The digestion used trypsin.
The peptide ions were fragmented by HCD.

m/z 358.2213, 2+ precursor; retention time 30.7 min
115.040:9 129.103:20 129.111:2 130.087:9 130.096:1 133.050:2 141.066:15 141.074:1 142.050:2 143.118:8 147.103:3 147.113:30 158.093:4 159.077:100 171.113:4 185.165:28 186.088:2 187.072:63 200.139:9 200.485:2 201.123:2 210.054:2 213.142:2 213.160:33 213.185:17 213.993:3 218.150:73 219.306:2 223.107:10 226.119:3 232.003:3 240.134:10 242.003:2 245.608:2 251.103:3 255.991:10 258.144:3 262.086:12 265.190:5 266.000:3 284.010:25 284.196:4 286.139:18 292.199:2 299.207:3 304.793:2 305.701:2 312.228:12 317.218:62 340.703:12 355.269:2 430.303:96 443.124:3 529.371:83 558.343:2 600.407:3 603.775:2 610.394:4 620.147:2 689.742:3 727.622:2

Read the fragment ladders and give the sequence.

Taking the precursor at m/z 358.2213 with its charge of 2+, we get a neutral mass of 714.428 Da.

Stepping through the y ions from the C-terminus, beginning from water plus a proton (19.018):
y1 147.113: +128.095 = K
y2 218.150: +71.037 = A
y3 317.218: +99.068 = V
y4 430.303: +113.085 = L/I
y5 529.371: +99.068 = V
y6 600.407: +71.036 = A
Between the last y ion and the whole peptide (MH+): 115.03 = tentatively D

b-ion series, N-terminus onward, starting at 1.007 (a proton):
b 187.072: +186.065 = possibly W, or A + D, or E + G
b 286.139: +99.067 = V

The steps fix [115.03]AVLVAK, where a mass stands for residues that they leave open. L = Leu or Ile.

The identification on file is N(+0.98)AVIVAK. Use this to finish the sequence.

N(+0.98) accounts for the 115.03 gap (calc. 115.027).
Calculated mass 714.428 Da; observed 714.428 Da.

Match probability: 0.99
Interpreted peaks: 147.113 = y1 | 218.150 = y2 | 317.218 = y3 | 430.303 = y4 | 529.371 = y5 | 265.190 = y5^2 | 600.407 = y6 | 187.072 = b2 | 286.139 = b3 | 129.103 = y1-18 | 130.087 = y1-17 | 200.139 = y2-18 | 201.123 = y2-17 | 299.207 = y3-18 | 159.077 = a2 | 258.144 = a3 | 143.118 = internal AV-28 | 171.113 = internal AV | 185.165 = internal VI-28 | 213.160 = internal VI | 284.196 = internal AVI | 312.228 = internal VIV